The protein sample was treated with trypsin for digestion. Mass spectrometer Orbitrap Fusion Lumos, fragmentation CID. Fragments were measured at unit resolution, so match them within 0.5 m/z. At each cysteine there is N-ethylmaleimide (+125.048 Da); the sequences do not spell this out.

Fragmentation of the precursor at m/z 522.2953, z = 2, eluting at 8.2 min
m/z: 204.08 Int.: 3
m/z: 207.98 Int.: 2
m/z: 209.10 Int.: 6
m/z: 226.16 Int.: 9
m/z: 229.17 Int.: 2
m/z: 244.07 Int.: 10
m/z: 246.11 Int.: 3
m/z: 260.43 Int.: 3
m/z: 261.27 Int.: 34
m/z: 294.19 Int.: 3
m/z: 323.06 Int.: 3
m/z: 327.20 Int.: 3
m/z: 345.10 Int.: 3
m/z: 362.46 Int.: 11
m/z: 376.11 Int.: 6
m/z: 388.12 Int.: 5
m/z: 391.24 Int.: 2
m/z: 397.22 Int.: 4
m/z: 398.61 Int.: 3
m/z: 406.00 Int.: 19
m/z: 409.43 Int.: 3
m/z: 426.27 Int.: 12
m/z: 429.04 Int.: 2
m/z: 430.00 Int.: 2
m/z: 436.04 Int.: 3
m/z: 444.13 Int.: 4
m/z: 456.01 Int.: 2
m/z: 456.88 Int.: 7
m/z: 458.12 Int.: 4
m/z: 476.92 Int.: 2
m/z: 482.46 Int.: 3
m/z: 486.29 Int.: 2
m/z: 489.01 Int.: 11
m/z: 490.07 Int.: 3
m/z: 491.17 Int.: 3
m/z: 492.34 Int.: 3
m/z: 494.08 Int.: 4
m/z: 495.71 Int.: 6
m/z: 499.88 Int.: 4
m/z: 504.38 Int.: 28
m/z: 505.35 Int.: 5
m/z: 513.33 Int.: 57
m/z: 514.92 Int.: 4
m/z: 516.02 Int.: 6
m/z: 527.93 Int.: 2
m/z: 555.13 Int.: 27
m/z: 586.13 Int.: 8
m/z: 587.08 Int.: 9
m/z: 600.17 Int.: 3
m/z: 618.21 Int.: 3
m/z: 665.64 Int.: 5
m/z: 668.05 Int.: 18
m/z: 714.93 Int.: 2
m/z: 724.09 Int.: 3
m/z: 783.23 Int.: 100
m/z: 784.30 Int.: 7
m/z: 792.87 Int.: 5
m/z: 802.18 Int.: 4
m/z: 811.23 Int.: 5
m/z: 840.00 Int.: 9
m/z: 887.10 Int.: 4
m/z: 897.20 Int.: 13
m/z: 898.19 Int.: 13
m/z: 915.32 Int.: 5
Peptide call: RAVVELDNK
Estimated confidence: very high, 99%
PTMs: none | Molecular formula: C44H78N14O15 | Theoretical neutral mass: 1042.5771 Da | Precursor mass error: -1.0 ppm | Neutral mass: 1042.576 Da | Stretches of unproven order: R1-V4
Peak assignments: 244.07 (y2-NH3); 261.27 (y2); 376.11 (y3); 426.27 (b4); 489.01 (y4); 490.07 (y4 13C); 513.33 (precursor-H2O++); 555.13 (b5); 600.17 (y5-H2O); 618.21 (y5); 668.05 (b6); 783.23 (b7); 784.30 (b7 13C); 897.20 (b8)